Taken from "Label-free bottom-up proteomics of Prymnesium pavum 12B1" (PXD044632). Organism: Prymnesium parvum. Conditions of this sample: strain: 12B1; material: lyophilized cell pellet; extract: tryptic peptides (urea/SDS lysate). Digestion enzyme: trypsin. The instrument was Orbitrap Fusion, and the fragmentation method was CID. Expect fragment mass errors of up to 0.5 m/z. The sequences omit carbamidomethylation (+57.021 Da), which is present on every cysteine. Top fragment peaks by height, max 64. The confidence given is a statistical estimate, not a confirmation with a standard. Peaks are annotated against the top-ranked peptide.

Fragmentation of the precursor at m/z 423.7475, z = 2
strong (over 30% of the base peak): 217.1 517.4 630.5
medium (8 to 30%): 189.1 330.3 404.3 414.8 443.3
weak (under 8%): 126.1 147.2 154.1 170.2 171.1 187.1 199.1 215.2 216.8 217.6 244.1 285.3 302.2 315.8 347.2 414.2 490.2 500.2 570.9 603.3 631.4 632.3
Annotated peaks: y1 at 147.2, y3 at 347.2, y4 at 404.3, y5 at 517.4, y6 at 630.5, y6++ at 315.8, b2 at 217.1, b4 at 443.3, b2-H2O at 199.1, a2 at 189.1, a3 at 302.2, b3 or y3-NH3 at 330.3, p-H2O++ at 414.8, y6 iso1 at 631.4
Proposed peptide: SEILGSLK 99%
Modifications: none; Chemical formula: C37H67N9O13; Precursor error: -6.4 ppm; Matched intensity: 88%; Cleavages seen: 5 of 7; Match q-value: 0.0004; Species: Prymnesium parvum; Order taken from the database: S1-E2, S6-L7